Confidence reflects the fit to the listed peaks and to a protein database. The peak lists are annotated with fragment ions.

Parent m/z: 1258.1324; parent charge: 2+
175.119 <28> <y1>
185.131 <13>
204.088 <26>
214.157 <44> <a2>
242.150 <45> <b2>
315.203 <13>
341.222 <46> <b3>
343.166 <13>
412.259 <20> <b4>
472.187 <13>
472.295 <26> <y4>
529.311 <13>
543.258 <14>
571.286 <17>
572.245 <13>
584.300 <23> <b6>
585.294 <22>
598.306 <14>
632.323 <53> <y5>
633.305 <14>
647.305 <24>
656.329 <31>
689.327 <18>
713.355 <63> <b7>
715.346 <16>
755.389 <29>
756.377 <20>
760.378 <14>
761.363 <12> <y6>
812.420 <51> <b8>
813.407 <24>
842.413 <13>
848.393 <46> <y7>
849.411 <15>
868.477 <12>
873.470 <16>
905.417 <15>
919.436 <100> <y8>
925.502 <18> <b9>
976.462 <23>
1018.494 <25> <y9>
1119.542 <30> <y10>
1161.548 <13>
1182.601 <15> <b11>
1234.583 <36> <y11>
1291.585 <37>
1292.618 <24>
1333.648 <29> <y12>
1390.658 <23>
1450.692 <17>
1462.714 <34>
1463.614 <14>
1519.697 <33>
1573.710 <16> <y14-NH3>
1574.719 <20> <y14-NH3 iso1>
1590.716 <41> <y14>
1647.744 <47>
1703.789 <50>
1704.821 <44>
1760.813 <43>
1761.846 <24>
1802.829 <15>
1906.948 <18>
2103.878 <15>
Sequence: [+57.0215]-AIVAGDEVIQEVDTVASEC[+57.0215]PSLR, 0.75
Precursor neutral mass: 2514.250 Da

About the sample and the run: The sample was prepared from Homo sapiens. The sample: material: kidney biopsy, formalin-fixed paraffin-embedded; clinical group: focal segmental glomerulosclerosis (children). Cleavage enzyme: trypsin. The fragmentation method was HCD, and the measurements were made on Q Exactive HF.